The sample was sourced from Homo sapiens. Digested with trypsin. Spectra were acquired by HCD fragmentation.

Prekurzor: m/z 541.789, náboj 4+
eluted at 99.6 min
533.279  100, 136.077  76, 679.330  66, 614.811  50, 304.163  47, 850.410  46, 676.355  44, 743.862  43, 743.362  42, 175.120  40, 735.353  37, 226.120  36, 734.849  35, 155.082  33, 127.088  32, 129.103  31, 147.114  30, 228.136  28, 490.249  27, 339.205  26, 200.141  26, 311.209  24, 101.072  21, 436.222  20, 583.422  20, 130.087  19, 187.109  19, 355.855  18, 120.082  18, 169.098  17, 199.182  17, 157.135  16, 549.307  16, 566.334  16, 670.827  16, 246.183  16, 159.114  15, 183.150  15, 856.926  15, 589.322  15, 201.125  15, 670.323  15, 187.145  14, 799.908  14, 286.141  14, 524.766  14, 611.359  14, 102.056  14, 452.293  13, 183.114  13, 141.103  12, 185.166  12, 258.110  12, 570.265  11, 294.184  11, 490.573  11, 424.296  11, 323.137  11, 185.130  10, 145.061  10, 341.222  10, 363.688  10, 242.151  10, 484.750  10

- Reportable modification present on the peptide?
  The answer is no.

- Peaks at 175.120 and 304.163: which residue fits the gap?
  The interval measures 129.043 and matches glutamate (E), residue mass 129.043.

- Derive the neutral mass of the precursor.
  By the relation M = (m/z − 1.00728) × 4, M is 2163.127 Da.

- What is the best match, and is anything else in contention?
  {"GPALINIQEYPIERHEER": "near certain"}

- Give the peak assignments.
  y1 at 175.120 | y2 at 304.163 | y4 at 570.265 | y5 2+ at 363.688 | y7 2+ at 484.750 | y8 2+ at 533.279 | y8 3+ at 355.855 | y9 2+ at 614.811 | y10 2+ at 679.330 | y11 2+ at 743.362 | y12 2+ at 799.908 | y13 2+ at 856.926 | b2 at 155.082 | b3 at 226.120 | b4 at 339.205 | b5 at 452.293 | b6 at 566.334 | y8-NH3 2+ at 524.766 | y10-H2O 2+ at 670.323 | y11-NH3 2+ at 734.849 | b6-NH3 at 549.307 | a2 at 127.088 | a4 at 311.209 | a5 at 424.296 | internal PA-CO at 141.103 | internal AL-CO at 157.135 | internal PA at 169.098 | internal AL at 185.130 | internal IN-CO at 200.141 | internal IN at 228.136 | internal IQ at 242.151 | internal QE at 258.110 | internal LIN at 341.222 | Imm-Q at 101.072 | Imm-E at 102.056 | Imm-Y at 136.077 | y10-H2O 2+ isotope at 670.827 | y11-NH3 2+ isotope at 735.353 | y11 2+ isotope at 743.862

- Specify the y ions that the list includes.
  y1, y2, y4, y5, y7, y8, y9, y10, y11, y12 and y13.